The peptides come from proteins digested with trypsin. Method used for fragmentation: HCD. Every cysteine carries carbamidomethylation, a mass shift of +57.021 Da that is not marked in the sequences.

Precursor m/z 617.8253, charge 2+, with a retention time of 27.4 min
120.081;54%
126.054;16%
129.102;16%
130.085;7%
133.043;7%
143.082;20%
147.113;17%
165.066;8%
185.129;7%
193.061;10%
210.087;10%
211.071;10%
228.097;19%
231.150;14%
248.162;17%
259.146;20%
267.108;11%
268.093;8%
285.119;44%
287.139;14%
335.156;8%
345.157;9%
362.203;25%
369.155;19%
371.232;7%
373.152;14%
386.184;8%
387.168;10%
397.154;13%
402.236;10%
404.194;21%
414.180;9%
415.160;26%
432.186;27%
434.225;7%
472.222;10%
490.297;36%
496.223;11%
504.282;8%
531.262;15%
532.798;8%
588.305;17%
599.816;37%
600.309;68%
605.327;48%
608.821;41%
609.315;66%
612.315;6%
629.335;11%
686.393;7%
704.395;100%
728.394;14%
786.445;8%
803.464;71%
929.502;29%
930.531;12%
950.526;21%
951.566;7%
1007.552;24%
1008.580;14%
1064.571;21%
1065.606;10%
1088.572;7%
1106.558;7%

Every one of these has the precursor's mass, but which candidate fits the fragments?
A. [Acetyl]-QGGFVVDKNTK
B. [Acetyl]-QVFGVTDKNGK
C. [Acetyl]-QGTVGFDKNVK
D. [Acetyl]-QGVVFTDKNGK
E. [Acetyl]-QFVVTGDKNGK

A.

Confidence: confident
Ion assignments:
mz,ion
120.08,F immonium
129.10,y1-H2O
130.09,y1-NH3
143.08,a1
147.11,y1
210.09,b2-H2O
211.07,b2-NH3
228.10,b2
248.16,y2
267.11,b3-H2O
268.09,b3-NH3
285.12,b3
362.20,y3
402.24,y7(2+)
404.19,a4
414.18,b4-H2O
415.16,b4-NH3
432.19,b4
490.30,y4
504.28,y9(2+)
531.26,b5
532.80,y10(2+)
588.31,y5-NH3
605.33,y5
608.82,precursor-H2O(2+)
609.32,precursor-NH3(2+)
612.32,b6-H2O
686.39,y6-H2O
704.40,y6
786.45,y7-NH3
803.46,y7
950.53,y8
1007.55,y9
1064.57,y10